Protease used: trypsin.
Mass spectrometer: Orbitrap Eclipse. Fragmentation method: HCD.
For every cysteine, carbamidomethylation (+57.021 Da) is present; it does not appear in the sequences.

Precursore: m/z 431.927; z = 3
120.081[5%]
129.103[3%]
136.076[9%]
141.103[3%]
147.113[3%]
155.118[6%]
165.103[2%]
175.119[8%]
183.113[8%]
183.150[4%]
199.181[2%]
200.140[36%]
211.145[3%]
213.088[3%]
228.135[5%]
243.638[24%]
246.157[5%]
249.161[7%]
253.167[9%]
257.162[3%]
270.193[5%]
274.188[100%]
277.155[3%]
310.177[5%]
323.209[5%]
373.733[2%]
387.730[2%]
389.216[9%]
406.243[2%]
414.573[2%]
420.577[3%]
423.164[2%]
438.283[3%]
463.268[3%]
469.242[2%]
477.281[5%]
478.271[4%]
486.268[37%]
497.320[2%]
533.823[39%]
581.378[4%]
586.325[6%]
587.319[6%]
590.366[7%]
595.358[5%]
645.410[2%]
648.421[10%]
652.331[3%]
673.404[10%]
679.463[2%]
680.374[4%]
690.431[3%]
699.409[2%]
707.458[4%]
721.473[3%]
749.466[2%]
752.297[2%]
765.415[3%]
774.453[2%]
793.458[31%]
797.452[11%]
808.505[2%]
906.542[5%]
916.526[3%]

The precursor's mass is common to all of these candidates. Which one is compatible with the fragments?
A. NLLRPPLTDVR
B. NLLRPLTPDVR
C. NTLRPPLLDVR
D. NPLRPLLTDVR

Option B. Matched b and y ions by option: 10 for A, 15 for B, 4 for C and 4 for D.

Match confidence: 99%
Interpreted peaks: 274.188 y2, 533.823 y9(2+), 486.268 y4, 200.140 a2, 243.638 y4(2+), 797.452 y7, 389.216 y3, 175.119 y1, 590.366 y10(2+), 249.161 b4(2+), 587.319 y5, 477.281 y8(2+), 228.135 b2, 270.193 int(LR), 323.209 b3-H2O, 183.150 int(PL-CO), 707.458 b6, 213.088 int(PD), 257.162 y2-NH3, 211.145 int(PL), 690.431 b6-NH3, 469.242 y4-NH3, 497.320 b4, 679.463 a6, 808.505 b7